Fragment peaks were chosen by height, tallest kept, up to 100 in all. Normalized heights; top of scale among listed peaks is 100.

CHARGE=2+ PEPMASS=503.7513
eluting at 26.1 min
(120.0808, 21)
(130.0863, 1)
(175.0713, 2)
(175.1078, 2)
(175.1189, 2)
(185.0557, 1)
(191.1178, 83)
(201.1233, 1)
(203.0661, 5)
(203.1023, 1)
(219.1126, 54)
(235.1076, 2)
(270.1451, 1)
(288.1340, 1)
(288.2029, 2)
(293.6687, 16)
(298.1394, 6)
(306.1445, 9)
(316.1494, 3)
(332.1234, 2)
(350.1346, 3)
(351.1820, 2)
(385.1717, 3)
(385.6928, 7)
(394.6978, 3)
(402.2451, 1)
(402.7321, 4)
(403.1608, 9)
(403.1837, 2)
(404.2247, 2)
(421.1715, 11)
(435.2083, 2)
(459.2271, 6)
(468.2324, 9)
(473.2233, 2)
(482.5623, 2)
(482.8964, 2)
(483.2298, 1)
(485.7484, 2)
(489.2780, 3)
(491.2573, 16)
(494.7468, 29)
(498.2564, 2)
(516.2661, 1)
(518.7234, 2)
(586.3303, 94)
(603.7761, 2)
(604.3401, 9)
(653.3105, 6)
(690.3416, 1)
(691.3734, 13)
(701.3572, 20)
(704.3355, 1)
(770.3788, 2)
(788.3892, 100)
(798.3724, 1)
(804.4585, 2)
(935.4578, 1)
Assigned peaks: 788.3892 -> y7, 586.3303 -> y5, 191.1178 -> a2, 219.1126 -> b2, 494.7468 -> p-H2O 2+, 120.0808 -> immonium F, 701.3572 -> y6, 293.6687 -> y5 2+, 421.1715 -> b4, 306.1445 -> b3, 403.1608 -> b4-H2O, 468.2324 -> y8 2+, 385.6928 -> y7-H2O 2+, 459.2271 -> y8-H2O 2+, 489.2780 -> y4, 350.1346 -> FSD internal, 394.6978 -> y7 2+, 235.1076 -> FS internal, 175.1189 -> y1, 351.1820 -> y6 2+, 770.3788 -> y7-H2O, 332.1234 -> FSD-H2O internal, 288.2029 -> y2, 288.1340 -> b3-H2O, 935.4578 -> y8, 402.2451 -> y3
Putative peptide: AFSDPSNLR
Confidence in the match: 99%
Error: +0.1 ppm
Share of listed intensity explained: 83%
Cleavages seen: 8 of 8
Another precursor seems to contribute: DSLSLSTQR [z=2] - 203.0661 -> b2, 316.1494 -> b3, 403.1837 -> b4, 404.2247 -> y3, 491.2573 -> y4, 516.2661 -> b5, 604.3401 -> y5, 691.3734 -> y6, 804.4585 -> y7

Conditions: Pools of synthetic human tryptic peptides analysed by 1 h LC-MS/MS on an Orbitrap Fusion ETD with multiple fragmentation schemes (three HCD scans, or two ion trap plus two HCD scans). Experimental condition: run type: standard. Fragmentation type: HCD. The peptides are synthetic standards.